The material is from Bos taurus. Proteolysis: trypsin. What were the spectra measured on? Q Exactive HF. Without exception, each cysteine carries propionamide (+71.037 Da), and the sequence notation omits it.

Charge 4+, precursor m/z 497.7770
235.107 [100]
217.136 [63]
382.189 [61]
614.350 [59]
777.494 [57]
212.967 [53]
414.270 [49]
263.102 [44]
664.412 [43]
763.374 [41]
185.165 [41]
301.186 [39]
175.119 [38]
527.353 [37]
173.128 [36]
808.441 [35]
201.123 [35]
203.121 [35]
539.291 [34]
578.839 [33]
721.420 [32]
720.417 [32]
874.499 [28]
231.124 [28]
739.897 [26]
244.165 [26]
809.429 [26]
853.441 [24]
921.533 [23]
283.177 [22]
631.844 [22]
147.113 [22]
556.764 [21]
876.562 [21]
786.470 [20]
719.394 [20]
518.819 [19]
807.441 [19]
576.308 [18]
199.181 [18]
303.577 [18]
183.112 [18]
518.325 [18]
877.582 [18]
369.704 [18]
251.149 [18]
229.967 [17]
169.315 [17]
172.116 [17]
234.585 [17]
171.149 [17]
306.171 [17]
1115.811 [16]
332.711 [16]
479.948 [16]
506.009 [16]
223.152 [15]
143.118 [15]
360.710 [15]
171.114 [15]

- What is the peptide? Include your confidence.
  #1 MIKHEVDMQVLHLLGPK | 99%

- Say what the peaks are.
  147.113 y1, 217.136 a2, 244.165 y2, 283.177 y3-H2O, 301.186 y3, 332.711 y6++, 369.704 b6++, 414.270 y4, 527.353 y5, 539.291 y14+++, 556.764 b9++, 664.412 y6, 739.897 y13++, 777.494 y7, 808.441 y14++, 876.562 y8

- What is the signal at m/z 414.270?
  What appears at m/z 414.270 is y4, namely the last 4 residues (LGPK), charge 1+.

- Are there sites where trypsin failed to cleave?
  Missed cleavages: 1; C-terminal to K3.

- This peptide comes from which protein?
  Glutamine--tRNA ligase (QARS1, Q3MHH4), residues 164 to 180.

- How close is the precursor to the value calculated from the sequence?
  Computed m/z 497.7760, giving +2.1 ppm error.